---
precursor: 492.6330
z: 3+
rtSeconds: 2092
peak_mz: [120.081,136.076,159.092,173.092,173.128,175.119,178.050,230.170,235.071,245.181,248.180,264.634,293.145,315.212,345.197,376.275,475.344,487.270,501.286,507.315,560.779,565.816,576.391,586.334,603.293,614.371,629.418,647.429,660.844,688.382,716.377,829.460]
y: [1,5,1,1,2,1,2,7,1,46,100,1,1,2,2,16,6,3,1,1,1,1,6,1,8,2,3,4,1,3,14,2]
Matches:
- [+229.1629]-DNSGLLATVK[+229.1629], probability 99%
Chemical formula: C59[13C]8H116N14[15N]2O20
Mass error: +0.7 ppm
Intensity explained: 29%
Bonds covered: 7 of 9
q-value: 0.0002
Precursor neutral mass: 1474.877 Da
Order not shown by the fragments: N2-G4
Fragment assignments: 376.275: y1; 716.377: b5; 603.293: b4; 230.170: whole tag; 475.344: y2; 576.391: y3; 647.429: y4; 688.382: a5; 629.418: y4-H2O; 829.460: b6; 345.197: b1; 315.212: y4-H2O++

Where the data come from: Biological source: Oceanidesulfovibrio marinus. Experimental condition: run type: fraction series; strain: CS1; material: cells. Cleaved with trypsin. Spectra from Q Exactive Plus, fragmentation method HCD.